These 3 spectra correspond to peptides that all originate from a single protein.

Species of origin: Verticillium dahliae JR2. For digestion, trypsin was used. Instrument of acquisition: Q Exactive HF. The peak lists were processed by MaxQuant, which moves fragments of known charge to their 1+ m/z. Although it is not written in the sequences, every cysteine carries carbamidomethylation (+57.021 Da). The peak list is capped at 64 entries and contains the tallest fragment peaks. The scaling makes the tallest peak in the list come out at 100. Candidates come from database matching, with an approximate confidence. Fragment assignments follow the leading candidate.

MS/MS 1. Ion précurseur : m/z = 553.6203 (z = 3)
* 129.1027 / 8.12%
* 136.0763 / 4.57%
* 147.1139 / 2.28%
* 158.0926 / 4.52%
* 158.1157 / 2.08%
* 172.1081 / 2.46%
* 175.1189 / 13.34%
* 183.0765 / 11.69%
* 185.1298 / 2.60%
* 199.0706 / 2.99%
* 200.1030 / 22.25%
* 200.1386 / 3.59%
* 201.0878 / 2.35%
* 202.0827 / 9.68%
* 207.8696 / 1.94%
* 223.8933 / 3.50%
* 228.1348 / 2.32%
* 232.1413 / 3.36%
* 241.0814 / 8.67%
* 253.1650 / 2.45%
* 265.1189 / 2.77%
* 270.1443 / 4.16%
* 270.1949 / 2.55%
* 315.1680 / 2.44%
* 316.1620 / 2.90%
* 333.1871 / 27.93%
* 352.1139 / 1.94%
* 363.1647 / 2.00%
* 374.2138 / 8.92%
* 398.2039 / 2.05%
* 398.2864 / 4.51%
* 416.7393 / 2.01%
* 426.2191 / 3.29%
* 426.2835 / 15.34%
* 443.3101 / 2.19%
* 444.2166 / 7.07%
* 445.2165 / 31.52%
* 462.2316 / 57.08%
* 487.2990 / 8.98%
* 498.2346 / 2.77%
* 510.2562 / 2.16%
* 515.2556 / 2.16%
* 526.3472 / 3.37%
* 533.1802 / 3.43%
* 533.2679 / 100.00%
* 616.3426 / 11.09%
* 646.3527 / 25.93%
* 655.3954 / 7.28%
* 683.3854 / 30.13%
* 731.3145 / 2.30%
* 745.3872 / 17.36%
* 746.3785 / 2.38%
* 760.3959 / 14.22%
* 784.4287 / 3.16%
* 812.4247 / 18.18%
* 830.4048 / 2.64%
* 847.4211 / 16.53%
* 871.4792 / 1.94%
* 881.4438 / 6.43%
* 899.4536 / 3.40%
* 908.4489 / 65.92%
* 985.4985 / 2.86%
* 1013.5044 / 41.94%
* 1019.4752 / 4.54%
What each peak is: y1-17 158.0926 | y1 175.1189 | internal AE-18 183.0765 | internal LA 185.1298 | internal VQ-28 200.1386 | internal AE 201.0878 | internal SN 202.0827 | internal VQ 228.1348 | y2 232.1413 | b2-17 253.1650 | b2 270.1949 | y6-17^2 315.1680 | y3-17 316.1620 | y3 333.1871 | b7-17^2 398.2039 | a4 398.2864 | b4 426.2835 | y4-18 444.2166 | y4 462.2316 | y5-18 515.2556 | y5 533.2679 | y6 646.3527 | b6 683.3854 | y7 760.3959 | a7 784.4287 | b7 812.4247 | y8-17 830.4048 | y8 847.4211 | b8-18 881.4438 | b8 899.4536 | b9 1013.5044
Interpretation: IRGVQEESNLAETGR
Certainty: 99%

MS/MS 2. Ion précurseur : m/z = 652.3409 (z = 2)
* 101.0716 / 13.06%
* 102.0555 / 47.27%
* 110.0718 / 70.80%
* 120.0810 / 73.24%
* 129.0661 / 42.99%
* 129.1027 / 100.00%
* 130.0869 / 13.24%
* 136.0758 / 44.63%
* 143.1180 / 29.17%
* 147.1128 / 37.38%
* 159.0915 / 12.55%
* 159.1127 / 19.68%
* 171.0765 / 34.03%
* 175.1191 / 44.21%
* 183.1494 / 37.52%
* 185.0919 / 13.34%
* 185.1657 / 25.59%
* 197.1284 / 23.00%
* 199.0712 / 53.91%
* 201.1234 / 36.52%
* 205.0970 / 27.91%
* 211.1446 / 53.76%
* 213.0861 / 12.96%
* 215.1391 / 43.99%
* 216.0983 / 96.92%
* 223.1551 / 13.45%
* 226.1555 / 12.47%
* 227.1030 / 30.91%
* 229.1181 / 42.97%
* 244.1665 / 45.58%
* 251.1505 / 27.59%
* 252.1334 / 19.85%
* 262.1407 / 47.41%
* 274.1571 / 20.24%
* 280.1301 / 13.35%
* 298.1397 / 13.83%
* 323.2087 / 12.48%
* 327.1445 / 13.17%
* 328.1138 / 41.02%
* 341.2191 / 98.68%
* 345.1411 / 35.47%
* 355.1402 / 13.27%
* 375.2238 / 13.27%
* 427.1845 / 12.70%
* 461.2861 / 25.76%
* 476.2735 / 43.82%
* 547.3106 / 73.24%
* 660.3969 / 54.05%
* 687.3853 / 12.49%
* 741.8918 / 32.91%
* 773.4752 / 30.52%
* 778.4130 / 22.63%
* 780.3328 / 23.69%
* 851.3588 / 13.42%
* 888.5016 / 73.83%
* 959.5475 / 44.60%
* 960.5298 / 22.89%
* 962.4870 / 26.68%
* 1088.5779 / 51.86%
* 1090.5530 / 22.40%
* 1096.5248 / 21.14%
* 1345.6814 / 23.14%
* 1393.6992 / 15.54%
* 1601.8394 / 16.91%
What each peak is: immonium E 102.0555 | y1-18 129.1027 | y1-17 130.0869 | y1 147.1128 | b2-17 199.0712 | b2 216.0983 | y2 262.1407 | b3-17 328.1138 | b3 345.1411 | y3 375.2238 | y4 476.2735 | y5 547.3106 | y6 660.3969 | y7 773.4752 | y8 888.5016 | y9 959.5475 | y10 1088.5779
Interpretation: TNEADLLATIDK
Certainty: 99%

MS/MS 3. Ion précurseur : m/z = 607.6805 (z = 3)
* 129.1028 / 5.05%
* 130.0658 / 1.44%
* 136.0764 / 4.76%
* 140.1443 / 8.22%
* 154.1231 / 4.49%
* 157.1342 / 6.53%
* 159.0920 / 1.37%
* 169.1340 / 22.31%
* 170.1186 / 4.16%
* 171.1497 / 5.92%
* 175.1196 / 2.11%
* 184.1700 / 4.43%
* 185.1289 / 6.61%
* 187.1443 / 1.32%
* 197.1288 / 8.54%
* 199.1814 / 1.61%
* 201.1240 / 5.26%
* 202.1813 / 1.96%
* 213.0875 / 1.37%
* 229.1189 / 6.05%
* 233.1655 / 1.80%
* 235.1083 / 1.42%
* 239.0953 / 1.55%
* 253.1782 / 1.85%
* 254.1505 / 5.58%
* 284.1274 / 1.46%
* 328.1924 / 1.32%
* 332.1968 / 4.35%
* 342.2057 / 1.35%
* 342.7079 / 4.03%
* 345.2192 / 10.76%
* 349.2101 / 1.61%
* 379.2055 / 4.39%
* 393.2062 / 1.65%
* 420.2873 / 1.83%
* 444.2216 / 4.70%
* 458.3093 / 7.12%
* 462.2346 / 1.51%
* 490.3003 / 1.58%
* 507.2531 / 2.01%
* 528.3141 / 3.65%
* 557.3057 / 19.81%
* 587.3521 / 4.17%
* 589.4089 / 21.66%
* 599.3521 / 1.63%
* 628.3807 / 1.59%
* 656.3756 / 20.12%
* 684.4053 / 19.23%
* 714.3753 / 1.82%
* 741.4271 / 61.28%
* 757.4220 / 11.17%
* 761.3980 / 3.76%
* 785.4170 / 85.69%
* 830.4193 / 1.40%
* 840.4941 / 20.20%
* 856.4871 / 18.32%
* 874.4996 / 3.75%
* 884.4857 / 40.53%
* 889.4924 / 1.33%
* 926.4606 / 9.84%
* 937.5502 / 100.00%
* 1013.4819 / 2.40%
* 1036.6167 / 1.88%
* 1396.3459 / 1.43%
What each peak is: internal VP-28 169.1340 | y1 175.1196 | internal VP 197.1288 | internal VE-28 201.1240 | internal VE 229.1189 | internal PVG 254.1505 | internal GPE 284.1274 | internal EIV 342.2057 | y6^2 342.7079 | b4 444.2216 | y4 458.3093 | b5 557.3057 | y5 587.3521 | a6 628.3807 | b6 656.3756 | y6 684.4053 | y7 741.4271 | a7 757.4220 | b7 785.4170 | y8 840.4941 | a8 856.4871 | b8 884.4857 | y9 937.5502 | y10 1036.6167
Interpretation: RTGEIVEVPVGPELLGR
Certainty: 99%

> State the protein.
ATP synthase subunit alpha (BJF96_g10129, A0A2J8E1K6).

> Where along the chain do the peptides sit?
IRGVQEESNLAETGR (59-73), RTGEIVEVPVGPELLGR (133-149), TNEADLLATIDK (517-528).

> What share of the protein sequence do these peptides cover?
Coverage by residue: 44 of 553 (8%).